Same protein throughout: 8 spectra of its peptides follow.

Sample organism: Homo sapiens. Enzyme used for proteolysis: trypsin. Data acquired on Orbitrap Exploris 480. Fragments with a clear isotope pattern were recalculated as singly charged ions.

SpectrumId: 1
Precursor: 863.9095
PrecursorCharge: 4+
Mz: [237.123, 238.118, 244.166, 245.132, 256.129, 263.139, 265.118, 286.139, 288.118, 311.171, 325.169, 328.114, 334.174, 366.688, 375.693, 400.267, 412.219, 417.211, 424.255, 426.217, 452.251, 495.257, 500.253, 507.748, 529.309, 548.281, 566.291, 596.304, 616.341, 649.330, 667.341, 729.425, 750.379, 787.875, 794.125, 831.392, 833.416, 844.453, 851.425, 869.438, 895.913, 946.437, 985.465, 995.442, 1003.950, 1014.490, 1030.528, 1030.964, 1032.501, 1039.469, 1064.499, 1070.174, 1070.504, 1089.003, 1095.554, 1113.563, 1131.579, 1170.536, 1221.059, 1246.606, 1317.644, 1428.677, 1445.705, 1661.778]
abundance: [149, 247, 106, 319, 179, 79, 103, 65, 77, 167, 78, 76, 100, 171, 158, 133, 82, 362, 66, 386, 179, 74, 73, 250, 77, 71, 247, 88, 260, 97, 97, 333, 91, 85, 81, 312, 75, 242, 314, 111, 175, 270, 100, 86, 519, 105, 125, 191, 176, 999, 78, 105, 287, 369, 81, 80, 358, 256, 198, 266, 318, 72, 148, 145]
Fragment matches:
244.166	y2+ +PK
400.267	y3+ +R
529.309	y4+ +E
616.341	y5+ +S
729.425	y6+ +L
844.453	y7+ +D
1030.528	y8+ +W
1131.579	y9+ +T
566.291	y9++
1246.606	y10+ +D
1317.644	y11+ +A
1445.705	y12+ +Q
787.875	y13++ +E
1661.778	y14+ +S
831.392	y14++
895.913	y15++ +E
946.437	y16++ +T
1003.950	y17++ +D
1039.469	y18++ +A
1089.003	y19++ +V
1170.536	y20++ +Y
1221.059	y21++ +T
1070.174	y29+++
245.132	b2+ +LM
500.253	b5+ +PSA
1113.563	b11+
995.442	y17-NH3++
1030.964	y18-NH3++
1095.554	b11-H2O+
237.123	TY-CO internal
238.118	PSA-H2O internal
256.129	PSA internal
263.139	YV internal
265.118	TY internal
286.139	VAD internal
288.118	ADT internal
311.171	PVN internal
334.174	YVA internal
412.219	PVNT internal
452.251	PSAPV internal
1070.504	y29+++ M+1
Candidate peptides:
#1 LMPSAPVNTTTYVADTESEQADTWDLSERPK, confident, 99%

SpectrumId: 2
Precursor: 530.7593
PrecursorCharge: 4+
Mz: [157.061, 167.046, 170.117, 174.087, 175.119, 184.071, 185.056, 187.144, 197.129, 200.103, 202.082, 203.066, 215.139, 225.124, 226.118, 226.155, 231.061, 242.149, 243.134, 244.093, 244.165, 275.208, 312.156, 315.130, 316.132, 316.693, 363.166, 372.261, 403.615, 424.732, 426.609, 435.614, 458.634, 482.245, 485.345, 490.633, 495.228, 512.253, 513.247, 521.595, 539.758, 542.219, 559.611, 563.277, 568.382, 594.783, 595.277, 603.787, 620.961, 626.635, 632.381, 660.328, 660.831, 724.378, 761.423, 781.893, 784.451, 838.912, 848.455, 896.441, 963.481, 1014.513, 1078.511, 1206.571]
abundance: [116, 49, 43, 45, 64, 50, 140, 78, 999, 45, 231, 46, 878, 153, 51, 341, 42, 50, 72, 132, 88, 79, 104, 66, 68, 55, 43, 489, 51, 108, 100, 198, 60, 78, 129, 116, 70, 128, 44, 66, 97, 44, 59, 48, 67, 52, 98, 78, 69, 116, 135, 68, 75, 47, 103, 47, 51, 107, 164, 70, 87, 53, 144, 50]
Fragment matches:
275.208	y2+ +KK
372.261	y3+ +P
485.345	y4+ +L
632.381	y5+ +M(+15.99)
316.693	y5++
761.423	y6+ +E
848.455	y7+ +S
424.732	y7++
963.481	y8+ +D
482.245	y8++
1078.511	y9+ +D
539.758	y9++
1206.571	y10+ +Q
603.787	y10++
660.328	y11++ +L
724.378	y12++ +K
781.893	y13++ +D
521.595	y13+++
838.912	y14++ +N
559.611	y14+++
626.635	y16+++ +SN
243.134	b2+ +EI
568.382	y5-CH4SO+
1014.513	y9-CH4SO+
594.783	y10-H2O++
595.277	y10-NH3++
225.124	b2-H2O+
312.156	b3-H2O+
896.441	b8-H2O+
513.247	b9-NH3++
215.139	a2+
174.087	SN-CO internal
184.071	SN-H2O internal
185.056	DS-H2O internal
202.082	SN internal
203.066	DS internal
226.155	PK internal
231.061	DD internal
242.149	LQ internal
244.093	QD internal
660.831	y11++ M+1
Candidate peptides:
#1 EISNNDKLQDDSEM(+15.99)LPKK, confident, 99%

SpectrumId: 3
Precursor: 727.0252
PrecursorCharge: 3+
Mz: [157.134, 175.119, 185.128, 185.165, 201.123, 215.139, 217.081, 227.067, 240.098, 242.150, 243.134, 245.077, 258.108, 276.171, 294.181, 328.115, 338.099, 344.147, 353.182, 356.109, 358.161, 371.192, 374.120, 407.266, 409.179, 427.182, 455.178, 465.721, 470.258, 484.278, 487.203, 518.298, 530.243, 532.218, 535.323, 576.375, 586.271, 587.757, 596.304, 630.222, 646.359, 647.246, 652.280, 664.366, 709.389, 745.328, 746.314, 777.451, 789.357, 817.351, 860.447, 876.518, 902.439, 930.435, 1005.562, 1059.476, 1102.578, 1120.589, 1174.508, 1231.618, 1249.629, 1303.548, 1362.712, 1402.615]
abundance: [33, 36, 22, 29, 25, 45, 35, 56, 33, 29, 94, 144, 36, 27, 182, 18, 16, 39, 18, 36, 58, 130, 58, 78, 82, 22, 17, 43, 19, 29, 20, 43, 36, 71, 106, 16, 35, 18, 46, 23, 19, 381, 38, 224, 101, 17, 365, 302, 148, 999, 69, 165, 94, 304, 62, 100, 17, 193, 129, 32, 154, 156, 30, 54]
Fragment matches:
294.181	y2+ +FK
407.266	y3+ +L
535.323	y4+ +Q
664.366	y5+ +E
777.451	y6+ +L
876.518	y7+ +V
1005.562	y8+ +E
1120.589	y9+ +D
1249.629	y10+ +E
1362.712	y11+ +I
532.218	b4+
647.246	b5+ +D
746.314	b6+ +V
817.351	b7+ +A
409.179	b7++
930.435	b8+ +I
465.721	b8++
1059.476	b9+ +E
530.243	b9++
1174.508	b10+ +D
587.757	b10++
1303.548	b11+ +E
652.280	b11++
1402.615	b12+ +V
276.171	y2-H2O+
518.298	y4-NH3+
646.359	y5-H2O+
1102.578	y9-H2O+
1231.618	y10-H2O+
630.222	b5-NH3+
789.357	a7+
902.439	a8+
157.134	AI-CO internal
185.128	AI internal
215.139	IE-CO internal
217.081	ED-CO internal
227.067	ED-H2O internal
240.098	EQ-H2O internal
242.150	QL internal
243.134	IE internal
245.077	ED internal
258.108	EQ internal
344.147	DEV internal
353.182	LEQ-H2O internal
356.109	EDE-H2O internal
358.161	IED internal
371.192	LEQ internal
374.120	EDE internal
470.258	VLEQ internal
484.278	LEQL internal
487.203	IEDE internal
Candidate peptides:
#1 REMDDVAIEDEVLEQLFK, confident, 99%

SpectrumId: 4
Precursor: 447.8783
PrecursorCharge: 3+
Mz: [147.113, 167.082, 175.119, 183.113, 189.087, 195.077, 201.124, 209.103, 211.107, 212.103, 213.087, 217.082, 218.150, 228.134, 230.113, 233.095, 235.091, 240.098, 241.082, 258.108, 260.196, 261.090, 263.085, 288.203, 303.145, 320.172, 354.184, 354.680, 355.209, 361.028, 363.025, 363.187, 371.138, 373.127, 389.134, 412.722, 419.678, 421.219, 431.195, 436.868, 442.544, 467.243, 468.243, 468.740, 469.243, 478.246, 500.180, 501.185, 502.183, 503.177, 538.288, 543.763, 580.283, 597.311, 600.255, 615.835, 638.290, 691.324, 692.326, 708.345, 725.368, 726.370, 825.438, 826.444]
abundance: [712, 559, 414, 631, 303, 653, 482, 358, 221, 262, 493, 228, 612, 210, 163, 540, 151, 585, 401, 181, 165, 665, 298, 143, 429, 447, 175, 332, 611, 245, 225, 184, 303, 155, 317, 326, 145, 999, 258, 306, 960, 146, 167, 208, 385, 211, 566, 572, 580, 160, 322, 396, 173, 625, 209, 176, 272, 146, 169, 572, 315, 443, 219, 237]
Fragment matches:
147.113	y1+ +K
218.150	y2+ +A
355.209	y3+ +H
597.311	y5+ +NQ
725.368	y6+ +Q
363.187	y6++
412.722	y7++ +V
258.108	b2+ +QE
201.124	y2-NH3+
580.283	y5-NH3+
708.345	y6-NH3+
468.243	y8-H2O++
240.098	b2-H2O+
241.082	b2-NH3+
371.138	b3-H2O+
500.180	b4-H2O+
230.113	a2+
Candidate peptides:
#1 QEMEVQNQHAK, confident, 99%

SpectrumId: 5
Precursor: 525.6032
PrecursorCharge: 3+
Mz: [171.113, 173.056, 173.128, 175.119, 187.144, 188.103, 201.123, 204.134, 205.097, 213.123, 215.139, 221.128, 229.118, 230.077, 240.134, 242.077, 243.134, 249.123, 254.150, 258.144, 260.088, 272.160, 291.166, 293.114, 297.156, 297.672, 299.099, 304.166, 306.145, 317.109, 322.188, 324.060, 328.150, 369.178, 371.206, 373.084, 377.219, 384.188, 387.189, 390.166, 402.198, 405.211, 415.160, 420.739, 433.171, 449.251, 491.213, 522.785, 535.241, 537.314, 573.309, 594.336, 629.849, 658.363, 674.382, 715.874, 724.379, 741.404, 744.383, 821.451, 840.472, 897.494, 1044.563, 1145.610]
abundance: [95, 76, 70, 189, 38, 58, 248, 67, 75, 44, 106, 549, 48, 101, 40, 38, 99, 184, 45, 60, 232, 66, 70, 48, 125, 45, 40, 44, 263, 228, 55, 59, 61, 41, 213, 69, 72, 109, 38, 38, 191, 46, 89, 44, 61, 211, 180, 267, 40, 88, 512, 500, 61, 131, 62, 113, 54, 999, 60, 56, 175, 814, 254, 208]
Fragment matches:
175.119	y1+ +R
322.188	y2+ +F
537.314	y4+ +SK
594.336	y5+ +G
297.672	y5++
741.404	y6+ +F
371.206	y6++
840.472	y7+ +V
420.739	y7++
897.494	y8+ +G
449.251	y8++
1044.563	y9+ +F
522.785	y9++
1145.610	y10+ +T
573.309	y10++
629.849	y11++ +I
658.363	y12++ +G
715.874	y13++ +D
744.383	y14++ +G
260.088	b3+ +SGD
317.109	b4+ +G
724.379	y6-NH3+
242.077	b3-H2O+
299.099	b4-H2O+
171.113	GI internal
173.056	GD internal
187.144	IT-CO internal
205.097	FG internal
215.139	IT internal
221.128	TF-CO internal
230.077	GDG internal
249.123	TF internal
254.150	GIT-H2O internal
272.160	GIT internal
304.166	FGV internal
306.145	TFG internal
387.189	DGIT internal
405.211	TFGV internal
Candidate peptides:
#1 SGDGITFGVFGSKFR, confident, 99%

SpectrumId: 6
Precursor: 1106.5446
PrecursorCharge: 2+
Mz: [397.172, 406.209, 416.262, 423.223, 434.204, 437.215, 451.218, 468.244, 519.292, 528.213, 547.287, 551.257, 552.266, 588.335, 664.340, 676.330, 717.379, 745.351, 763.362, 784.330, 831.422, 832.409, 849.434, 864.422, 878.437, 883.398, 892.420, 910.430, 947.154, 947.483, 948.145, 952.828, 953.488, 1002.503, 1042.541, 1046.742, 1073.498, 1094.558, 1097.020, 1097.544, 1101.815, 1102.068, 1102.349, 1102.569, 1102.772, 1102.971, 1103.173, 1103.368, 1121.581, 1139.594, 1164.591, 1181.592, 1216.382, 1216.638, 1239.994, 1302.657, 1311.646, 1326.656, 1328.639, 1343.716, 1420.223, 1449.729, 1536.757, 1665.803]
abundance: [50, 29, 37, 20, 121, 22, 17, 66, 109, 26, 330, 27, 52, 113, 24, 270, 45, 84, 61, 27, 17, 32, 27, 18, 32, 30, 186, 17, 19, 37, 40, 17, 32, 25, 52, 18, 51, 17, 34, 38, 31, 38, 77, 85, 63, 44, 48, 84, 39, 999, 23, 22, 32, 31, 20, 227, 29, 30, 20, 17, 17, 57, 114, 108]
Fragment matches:
588.335	y6+
717.379	y7+ +E
832.409	y8+ +D
1042.541	y10+ +PL
1139.594	y11+ +P
1302.657	y12+ +Y
1449.729	y13+ +F
1536.757	y14+ +S
1665.803	y15+ +E
1002.503	y18++ +PQI
434.204	b4+
547.287	b5+ +I
676.330	b6+ +E
763.362	b7+ +S
910.430	b8+ +F
1073.498	b9+ +Y
1121.581	y11-H2O+
745.351	b7-H2O+
892.420	b8-H2O+
406.209	a4+
519.292	a5+
1097.544	precursor-H2O++
423.223	PPLD internal
468.244	PQIE internal
552.266	PPLDE internal
Candidate peptides:
#1 (-17.03)-QPPQIESFYPPLDEPSIGSK, confident, 99%

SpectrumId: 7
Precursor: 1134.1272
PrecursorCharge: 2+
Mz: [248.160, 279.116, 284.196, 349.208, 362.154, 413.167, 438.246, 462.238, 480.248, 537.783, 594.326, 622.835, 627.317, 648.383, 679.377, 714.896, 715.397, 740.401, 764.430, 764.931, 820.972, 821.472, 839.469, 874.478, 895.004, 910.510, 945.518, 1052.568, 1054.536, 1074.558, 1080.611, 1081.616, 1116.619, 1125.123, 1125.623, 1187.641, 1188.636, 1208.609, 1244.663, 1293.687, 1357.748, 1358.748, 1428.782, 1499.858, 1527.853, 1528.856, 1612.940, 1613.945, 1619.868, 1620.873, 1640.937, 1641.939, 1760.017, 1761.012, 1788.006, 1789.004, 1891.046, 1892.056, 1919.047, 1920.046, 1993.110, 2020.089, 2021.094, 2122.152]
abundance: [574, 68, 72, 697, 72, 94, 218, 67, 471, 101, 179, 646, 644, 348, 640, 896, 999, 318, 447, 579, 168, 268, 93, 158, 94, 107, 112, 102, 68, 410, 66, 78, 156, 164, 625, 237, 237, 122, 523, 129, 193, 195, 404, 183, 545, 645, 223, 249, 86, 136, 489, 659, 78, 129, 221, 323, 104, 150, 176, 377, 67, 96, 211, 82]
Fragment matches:
248.160	y2+ +TK
349.208	y3+ +T
480.248	y4+ +M
627.317	y5+ +F
740.401	y6+ +I
839.469	y7+ +V
910.510	y8+ +A
1080.611	y10+ +GL
1619.868	y15+
438.246	b4+
648.383	b6+ +PI
874.478	b8+ +PE
945.518	b9+ +A
1074.558	b10+ +E
537.783	b10++
1187.641	b11+ +I
594.326	b11++
1244.663	b12+ +G
622.835	b12++
1357.748	b13+ +L
679.377	b13++
1428.782	b14+ +A
714.896	b14++
1527.853	b15+ +V
764.430	b15++
1640.937	b16+ +I
820.972	b16++
1788.006	b17+ +F
1919.047	b18+ +M
2020.089	b19+ +T
462.238	y4-H2O+
1052.568	b20-NH3++
1499.858	a15+
1612.940	a16+
1760.017	a17+
1891.046	a18+
1125.123	precursor-H2O++
1125.623	precursor-NH3++
279.116	FM internal
284.196	IGL internal
715.397	b14++ M+1
764.931	b15++ M+1
821.472	b16++ M+1
1081.616	y10+ M+1
1188.636	b11+ M+1
1358.748	b13+ M+1
1528.856	b15+ M+1
1613.945	a16+ M+1
1620.873	y15+ M+1
1641.939	b16+ M+1
1761.012	a17+ M+1
1789.004	b17+ M+1
1892.056	a18+ M+1
1920.046	b18+ M+1
2021.094	b19+ M+1
Candidate peptides:
#1 (-17.03)-QGLRPIPEAEIGLAVIFMTTK, confident, 99%

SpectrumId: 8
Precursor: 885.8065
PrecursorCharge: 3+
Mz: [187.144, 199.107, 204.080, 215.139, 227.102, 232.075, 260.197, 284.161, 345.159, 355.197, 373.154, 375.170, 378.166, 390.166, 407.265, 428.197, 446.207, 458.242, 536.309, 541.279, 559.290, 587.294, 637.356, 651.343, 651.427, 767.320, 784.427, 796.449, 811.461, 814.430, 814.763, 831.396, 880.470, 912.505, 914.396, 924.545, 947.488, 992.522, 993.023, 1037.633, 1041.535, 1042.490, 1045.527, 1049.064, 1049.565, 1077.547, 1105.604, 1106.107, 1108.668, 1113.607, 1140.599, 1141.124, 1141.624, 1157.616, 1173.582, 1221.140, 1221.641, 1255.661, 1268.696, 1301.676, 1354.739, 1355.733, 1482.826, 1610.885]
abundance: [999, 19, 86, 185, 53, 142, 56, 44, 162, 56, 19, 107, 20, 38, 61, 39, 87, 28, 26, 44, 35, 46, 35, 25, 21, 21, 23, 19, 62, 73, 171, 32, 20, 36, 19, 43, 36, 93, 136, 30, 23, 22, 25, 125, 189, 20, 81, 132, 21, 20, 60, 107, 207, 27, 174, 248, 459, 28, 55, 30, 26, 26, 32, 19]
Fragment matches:
260.197	y2+ +LK
407.265	y3+ +F
536.309	y4+ +E
637.356	y5+ +T
784.427	y6+ +F
947.488	y7+ +Y
1173.582	y9+ +PE
587.294	y9++
1301.676	y10+ +K
651.343	y10++
1610.885	y13+ +PIV
912.505	y15++ +GR
992.522	y16++ +C(+57.02)
1049.064	y17++ +I
1105.604	y18++ +L
1141.124	y19++ +A
1221.140	y20++ +C(+57.02)
814.430	y20+++
215.139	b2+ +TI
375.170	b3+ +C(+57.02)
446.207	b4+ +A
559.290	b5+ +L
1045.527	b9+
1255.661	b11+ +PI
1354.739	b12+ +V
1482.826	b13+ +K
428.197	b4-H2O+
541.279	b5-H2O+
187.144	a2+
199.107	PE-CO internal
204.080	C(+57.02)A-CO internal
227.102	PE internal
232.075	C(+57.02)A internal
345.159	IC(+57.02)A internal
355.197	KPE internal
378.166	FTE internal
390.166	PEY internal
458.242	IC(+57.02)AL internal
767.320	PEYFTE internal
814.763	y20+++ M+1
993.023	y16++ M+1
1049.565	y17++ M+1
1106.107	y18++ M+1
1141.624	y19++ M+1
1221.641	y20++ M+1
1355.733	b12+ M+1
Candidate peptides:
#1 TIC(+57.02)ALIC(+57.02)GRPIVKPEYFTEFLK, confident, 99%

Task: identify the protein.
Nibrin (NBN, O60934).

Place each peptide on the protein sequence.
SGDGITFGVFGSKFR (93-107), TICALICGRPIVKPEYFTEFLK (161-182), QPPQIESFYPPLDEPSIGSK (189-208), QGLRPIPEAEIGLAVIFMTTK (300-320), LMPSAPVNTTTYVADTESEQADTWDLSERPK (352-382), REMDDVAIEDEVLEQLFK (551-568), EISNNDKLQDDSEMLPKK (636-653), QEMEVQNQHAK (725-735).

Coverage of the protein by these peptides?
Residue count: 156 covered of 754 total (21%).